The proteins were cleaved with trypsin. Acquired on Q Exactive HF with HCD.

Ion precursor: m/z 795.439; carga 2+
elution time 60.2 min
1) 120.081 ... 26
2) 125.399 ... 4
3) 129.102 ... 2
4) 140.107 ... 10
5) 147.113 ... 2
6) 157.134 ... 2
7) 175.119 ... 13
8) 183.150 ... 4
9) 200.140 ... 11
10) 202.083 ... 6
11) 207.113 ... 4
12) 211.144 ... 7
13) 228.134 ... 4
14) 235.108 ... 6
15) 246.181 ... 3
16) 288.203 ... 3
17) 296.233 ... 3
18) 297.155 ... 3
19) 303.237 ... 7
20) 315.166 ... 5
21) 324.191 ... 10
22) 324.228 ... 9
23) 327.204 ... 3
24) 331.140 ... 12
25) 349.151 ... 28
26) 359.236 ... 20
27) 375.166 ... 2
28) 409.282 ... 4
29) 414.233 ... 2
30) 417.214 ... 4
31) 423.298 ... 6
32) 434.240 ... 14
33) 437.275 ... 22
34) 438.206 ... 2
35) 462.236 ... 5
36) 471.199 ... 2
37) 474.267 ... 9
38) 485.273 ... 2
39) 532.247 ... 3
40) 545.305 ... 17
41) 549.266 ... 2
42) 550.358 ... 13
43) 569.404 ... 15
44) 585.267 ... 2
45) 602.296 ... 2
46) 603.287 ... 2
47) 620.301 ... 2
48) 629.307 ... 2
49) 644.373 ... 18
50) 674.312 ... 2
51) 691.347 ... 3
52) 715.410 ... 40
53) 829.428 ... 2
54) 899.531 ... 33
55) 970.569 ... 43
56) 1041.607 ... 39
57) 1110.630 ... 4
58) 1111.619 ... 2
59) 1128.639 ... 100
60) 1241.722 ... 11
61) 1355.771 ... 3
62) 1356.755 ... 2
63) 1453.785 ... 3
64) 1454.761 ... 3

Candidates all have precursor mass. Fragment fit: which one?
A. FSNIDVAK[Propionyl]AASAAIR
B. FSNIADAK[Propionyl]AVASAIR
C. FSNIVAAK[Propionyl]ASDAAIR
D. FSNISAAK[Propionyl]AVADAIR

Choice D (FSNISAAK[Propionyl]AVADAIR).

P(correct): 0.90
Ions assigned: immonium F = 120.08; y1+ = 175.12; internal-NI-CO = 200.14; internal-SN = 202.08; a2+ = 207.11; internal-NI = 228.13; b2+ = 235.11; y2+ = 288.20; internal-SNI-H2O = 297.16; internal-SNI = 315.17; internal-AAK[Propionyl] = 327.20; b3-H2O+ = 331.14; b3+ = 349.15; y3+ = 359.24; internal-SAAK[Propionyl] = 414.23; a4+ = 434.24; b4+ = 462.24; y4+ = 474.27; y5+ = 545.31; b5+ = 549.27; b6-H2O+ = 602.30; b6+ = 620.30; y6+ = 644.37; b7-NH3+ = 674.31; b7+ = 691.35; y7+ = 715.41; y8+ = 899.53; y9+ = 970.57; y10+ = 1041.61; y11-H2O+ = 1110.63; y11-NH3+ = 1111.62; y11+ = 1128.64; y12+ = 1241.72; y13+ = 1355.77